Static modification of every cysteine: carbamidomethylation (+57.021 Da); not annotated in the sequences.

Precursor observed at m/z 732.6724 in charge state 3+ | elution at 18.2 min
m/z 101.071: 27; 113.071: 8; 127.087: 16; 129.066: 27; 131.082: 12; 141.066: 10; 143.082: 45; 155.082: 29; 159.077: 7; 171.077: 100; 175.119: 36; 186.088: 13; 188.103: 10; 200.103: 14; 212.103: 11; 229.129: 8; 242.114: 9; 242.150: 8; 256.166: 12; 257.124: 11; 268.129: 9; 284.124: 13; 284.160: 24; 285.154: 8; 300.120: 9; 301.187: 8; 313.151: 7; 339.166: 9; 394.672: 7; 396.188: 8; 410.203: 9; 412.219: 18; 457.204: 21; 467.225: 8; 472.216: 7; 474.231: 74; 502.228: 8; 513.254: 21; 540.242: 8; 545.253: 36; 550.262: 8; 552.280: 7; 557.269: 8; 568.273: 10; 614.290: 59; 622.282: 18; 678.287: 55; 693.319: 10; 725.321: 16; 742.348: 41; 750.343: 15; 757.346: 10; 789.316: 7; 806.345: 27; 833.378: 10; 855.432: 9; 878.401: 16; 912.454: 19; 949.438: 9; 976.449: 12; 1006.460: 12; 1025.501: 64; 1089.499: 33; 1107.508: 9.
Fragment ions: 175.12 = y1 +R; 474.23 = y4 +P[+15.9949]GE; 678.29 = y6 +GM[+15.9949]; 806.35 = y7 +Q; 976.45 = y9 +GL; 1089.50 = y10 +P[+15.9949]; 545.25 = y10++; 129.07 = b2 +GA; 200.10 = b3 +A; 257.12 = b4 +G; 540.24 = b7 +P[+15.9949]P[+15.9949]G; 750.34 = b9 +PP[+15.9949]; 878.40 = b11 +GA; 949.44 = b12 +A; 1006.46 = b13 +G; 1107.51 = b14 +T; 457.20 = y4-NH3; 557.27 = y5-CH4SO; 614.29 = y6-CH4SO; 742.35 = y7-CH4SO; 789.32 = y7-NH3; 394.67 = y7-H2O++; 855.43 = y8-CH4SO; 912.45 = y9-CH4SO; 1025.50 = y10-CH4SO; 513.25 = y10-CH4SO++; 101.07 = a2; 229.13 = a4; 242.11 = AGP[+15.9949] internal; 268.13 = P[+15.9949]GP internal; 284.12 = GP[+15.9949]P[+15.9949] internal; 284.16 = P[+15.9949]GL internal; 300.12 = P[+15.9949]GE internal; 313.15 = AAGP[+15.9949] internal; 339.17 = PP[+15.9949]GA internal; 410.20 = PP[+15.9949]GAA internal; 412.22 = P[+15.9949]GLQ internal; 467.23 = PP[+15.9949]GAAG internal
Putative peptide: GAAGP[+15.9949]P[+15.9949]GPP[+15.9949]GAAGTP[+15.9949]GLQGM[+15.9949]P[+15.9949]GER 0.55 or GAAGPP[+15.9949]GP[+15.9949]P[+15.9949]GAAGTP[+15.9949]GLQGM[+15.9949]P[+15.9949]GER 0.10
The fragments leave the site open.

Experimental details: Sample origin: Homo sapiens. Experimental condition: material: Achilles tendon; extract: fascicle (laser capture). The protease here was trypsin. Data were collected on Q Exactive.